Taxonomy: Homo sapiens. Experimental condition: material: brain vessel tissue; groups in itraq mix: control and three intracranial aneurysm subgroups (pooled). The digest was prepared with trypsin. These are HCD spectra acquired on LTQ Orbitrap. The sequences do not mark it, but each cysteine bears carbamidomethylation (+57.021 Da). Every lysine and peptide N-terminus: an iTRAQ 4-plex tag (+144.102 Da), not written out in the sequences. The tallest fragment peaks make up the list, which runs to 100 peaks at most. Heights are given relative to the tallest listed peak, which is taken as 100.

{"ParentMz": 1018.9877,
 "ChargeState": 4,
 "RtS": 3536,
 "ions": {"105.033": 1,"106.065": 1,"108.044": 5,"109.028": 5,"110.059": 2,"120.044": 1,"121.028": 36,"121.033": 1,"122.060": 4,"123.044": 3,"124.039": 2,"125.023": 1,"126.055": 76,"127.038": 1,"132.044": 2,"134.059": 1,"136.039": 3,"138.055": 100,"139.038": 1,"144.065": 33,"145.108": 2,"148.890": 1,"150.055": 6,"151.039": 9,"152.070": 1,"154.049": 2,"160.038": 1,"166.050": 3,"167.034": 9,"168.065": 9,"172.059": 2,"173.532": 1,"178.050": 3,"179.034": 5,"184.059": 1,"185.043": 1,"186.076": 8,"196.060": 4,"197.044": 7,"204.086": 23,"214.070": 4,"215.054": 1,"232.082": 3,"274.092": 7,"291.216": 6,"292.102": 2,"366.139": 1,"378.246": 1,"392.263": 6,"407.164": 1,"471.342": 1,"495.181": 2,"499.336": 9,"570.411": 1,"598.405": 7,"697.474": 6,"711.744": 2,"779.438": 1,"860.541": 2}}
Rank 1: LLQVVYLHSNNITK with an N-glycan of about 2143 Da, composition not settled (high)
Neutral mass: 4071.922 Da
What each peak is: 291.216 -> y1+; 392.263 -> y2+; 499.336 -> b3+; 598.405 -> b4+; 697.474 -> b5+; 860.541 -> b6+; 471.342 -> a3+; 570.411 -> a4+; 138.055 -> oxonium HexNAc fragment; 144.065 -> oxonium HexNAc fragment; 168.065 -> oxonium HexNAc-2H2O; 186.076 -> oxonium HexNAc-H2O; 204.086 -> oxonium HexNAc; 366.139 -> oxonium HexHexNAc; 711.744 -> Y1+++; 779.438 -> Y2+++; 145.108 -> cleaved tag